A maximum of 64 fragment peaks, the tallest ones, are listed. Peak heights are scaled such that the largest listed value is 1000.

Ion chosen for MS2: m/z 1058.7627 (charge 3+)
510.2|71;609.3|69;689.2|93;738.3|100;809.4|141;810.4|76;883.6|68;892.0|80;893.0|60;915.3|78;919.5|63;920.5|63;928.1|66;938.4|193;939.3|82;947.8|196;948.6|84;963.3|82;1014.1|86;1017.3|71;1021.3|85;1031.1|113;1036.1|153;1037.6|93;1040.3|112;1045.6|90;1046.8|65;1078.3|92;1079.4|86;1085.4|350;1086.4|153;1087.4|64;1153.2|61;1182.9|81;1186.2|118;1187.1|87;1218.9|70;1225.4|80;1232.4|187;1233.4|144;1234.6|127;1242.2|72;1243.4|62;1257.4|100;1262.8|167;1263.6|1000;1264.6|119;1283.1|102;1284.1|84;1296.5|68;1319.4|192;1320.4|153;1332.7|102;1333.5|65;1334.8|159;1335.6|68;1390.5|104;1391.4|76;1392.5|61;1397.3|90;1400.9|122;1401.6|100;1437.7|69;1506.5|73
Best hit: QGDYKN(+0.98)PEYFC(+45.99)YNDASFFEAEVEM(+15.99)SK - uncertain or Q(+0.98)GDYKNPEYFC(+45.99)YNDASFFEAEVEM(+15.99)SK - outside chance
From protein: NADH dehydrogenase [ubiquinone] flavoprotein 3, mitochondrial (BEMITA_LOCUS6479, A0A9P0AC44)
Residues: 89-114
Taxon: Bemisia tabaci
Peak assignments under the best match: 510.2 = y(4), 609.3 = y(5), 738.3 = y(6), 809.4 = y(7), 938.4 = y(8), 1085.4 = y(9), 1232.4 = y(10), 1319.4 = y(11), 1390.5 = y(12), 892.0 = y(15)^2+, 1040.3 = y(17)^2+, 1186.2 = y(19)^2+, 1437.7 = y(23)^2+, 1045.6 = b(17)^2+, 1218.9 = b(20)^2+, 689.2 = b(6)-H2O, 915.3 = b(8)-H2O, 1078.3 = b(9)-H2O, 963.3 = b(16)-NH3^2+ or b(16)-H2O^2+, 939.3 = y(8) 13C, 1086.4 = y(9) 13C, 1233.4 = y(10) 13C, 1320.4 = y(11) 13C, 1391.4 = y(12) 13C

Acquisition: The biological material was derived from Bemisia tabaci. Sample conditions: material: whole adult insects; medium: cotton seedlings. The protease here was trypsin. The mass spectrometer was LTQ Orbitrap Velos. Fragment masses are of low resolution, good to about 0.5 m/z.